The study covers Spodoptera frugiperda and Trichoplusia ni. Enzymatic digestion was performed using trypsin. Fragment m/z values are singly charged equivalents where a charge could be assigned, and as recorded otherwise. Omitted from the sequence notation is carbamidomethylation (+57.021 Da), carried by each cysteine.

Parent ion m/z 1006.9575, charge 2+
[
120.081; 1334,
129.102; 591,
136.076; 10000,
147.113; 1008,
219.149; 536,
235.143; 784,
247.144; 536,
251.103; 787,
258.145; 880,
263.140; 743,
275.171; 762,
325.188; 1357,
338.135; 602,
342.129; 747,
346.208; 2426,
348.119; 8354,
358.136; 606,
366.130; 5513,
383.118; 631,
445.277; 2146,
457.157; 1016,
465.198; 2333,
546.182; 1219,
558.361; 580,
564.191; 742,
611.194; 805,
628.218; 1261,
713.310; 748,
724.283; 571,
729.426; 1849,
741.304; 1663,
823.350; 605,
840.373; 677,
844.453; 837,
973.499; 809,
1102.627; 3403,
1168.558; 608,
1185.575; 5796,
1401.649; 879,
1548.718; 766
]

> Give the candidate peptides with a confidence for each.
{"DSYVFSEPDEN(+0.98)GNIVAQK": "high"}

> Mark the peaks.
120.081: F immonium | 129.102: y1-H2O | 136.076: Y immonium | 147.113: y1 | 219.149: internal-VF-CO | 235.143: internal-YV-CO | 247.144: internal-VF | 251.103: internal-SY | 258.145: y2-NH3 | 263.140: internal-YV | 275.171: y2 | 338.135: a3 | 342.129: internal-EPD | 346.208: y3 | 348.119: b3-H2O | 366.130: b3 | 445.277: y4 | 457.157: internal-PDEN(+0.98) | 465.198: b4 | 558.361: y5 | 628.218: internal-PDEN(+0.98)GN | 729.426: y7 | 844.453: y8 | 973.499: y9 | 1168.558: y11-NH3 | 1185.575: y11 | 1401.649: y13 | 1548.718: y14